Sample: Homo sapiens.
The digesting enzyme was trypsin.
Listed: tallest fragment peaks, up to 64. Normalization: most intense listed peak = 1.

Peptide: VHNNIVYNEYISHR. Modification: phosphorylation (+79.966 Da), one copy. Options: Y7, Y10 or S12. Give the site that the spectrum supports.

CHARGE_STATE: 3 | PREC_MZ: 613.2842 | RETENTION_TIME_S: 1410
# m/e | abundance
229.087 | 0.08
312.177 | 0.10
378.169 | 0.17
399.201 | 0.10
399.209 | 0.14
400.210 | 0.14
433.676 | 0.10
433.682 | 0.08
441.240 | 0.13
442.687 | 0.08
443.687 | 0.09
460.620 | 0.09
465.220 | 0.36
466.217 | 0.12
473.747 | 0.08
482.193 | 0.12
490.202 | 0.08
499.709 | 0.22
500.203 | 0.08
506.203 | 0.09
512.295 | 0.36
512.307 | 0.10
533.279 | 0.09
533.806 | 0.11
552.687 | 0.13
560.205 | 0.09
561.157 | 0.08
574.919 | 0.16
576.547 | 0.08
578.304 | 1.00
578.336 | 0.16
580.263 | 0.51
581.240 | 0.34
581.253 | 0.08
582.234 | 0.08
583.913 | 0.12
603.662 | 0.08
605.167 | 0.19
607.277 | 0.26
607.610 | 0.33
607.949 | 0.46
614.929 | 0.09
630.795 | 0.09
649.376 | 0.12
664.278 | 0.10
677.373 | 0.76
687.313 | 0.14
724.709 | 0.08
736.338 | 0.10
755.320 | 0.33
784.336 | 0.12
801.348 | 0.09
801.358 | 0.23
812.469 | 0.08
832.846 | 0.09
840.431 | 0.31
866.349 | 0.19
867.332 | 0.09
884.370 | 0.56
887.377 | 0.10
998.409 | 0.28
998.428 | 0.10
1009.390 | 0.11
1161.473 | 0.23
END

Localization to Y10 is in line with y3 at 399.209 and y4 at 512.295; localization to S12 is not. b7 at 840.431, y6 at 884.370 and y7 at 998.409 can be explained by Y10 but not by Y7. VHNNIVYNEY[+79.9663]ISHR, modified at Y10.

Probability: 0.99
Fragment ions: 312.177 [y2], 399.209 [y3], 512.295 [y4], 755.320 [y5], 378.169 [y5++], 884.370 [y6], 442.687 [y6++], 998.409 [y7], 499.709 [y7++], 1161.473 [y8], 581.240 [y8++], 687.313 [y10++], 801.358 [y12++], 580.263 [y13+++], 465.220 [b4], 578.304 [b5], 677.373 [b6], 840.431 [b7], 866.349 [y6-H2O], 867.332 [y6-NH3], 433.682 [y6-H2O++], 649.376 [a6], 607.277 [precursor-H2O+++], 607.610 [precursor-NH3+++], 607.949 [precursor-NH3+++ M+1]